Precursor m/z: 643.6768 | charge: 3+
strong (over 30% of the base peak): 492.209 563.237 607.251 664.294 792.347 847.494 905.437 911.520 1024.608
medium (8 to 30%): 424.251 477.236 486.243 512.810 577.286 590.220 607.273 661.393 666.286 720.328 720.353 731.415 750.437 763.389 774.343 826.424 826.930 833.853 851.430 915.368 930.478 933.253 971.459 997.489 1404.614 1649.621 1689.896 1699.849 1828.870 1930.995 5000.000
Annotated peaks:
| m/z | ion |
|---|---|
| 492.209 | y4 |
| 563.237 | y5 +A |
| 664.294 | y6 +T |
| 792.347 | y7 +Q |
| 905.437 | y8 +L |
| 911.520 | b8 |
| 1024.608 | b9 +I |
| 512.810 | b9++ |
| 774.343 | y7-H2O |
| 424.251 | b4-NH3 |
Putative peptide: LKAQEVLEILQTASDDR
ID confidence: 0.90
Alternatives: nothing close
Mods: none
Formula: C82H141N23O30
Error: -6.7 ppm
Intensity explained: 44%
Cleavages seen: 6 of 16
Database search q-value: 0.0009
Precursor neutral mass: 1928.009 Da

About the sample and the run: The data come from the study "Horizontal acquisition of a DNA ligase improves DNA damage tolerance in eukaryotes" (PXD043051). The sample originates from Adineta vaga. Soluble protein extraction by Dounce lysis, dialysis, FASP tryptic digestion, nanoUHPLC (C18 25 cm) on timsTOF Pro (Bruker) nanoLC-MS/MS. Sample conditions: material: whole animal soluble protein extract. For digestion, trypsin was used. Recorded on timsTOF Pro.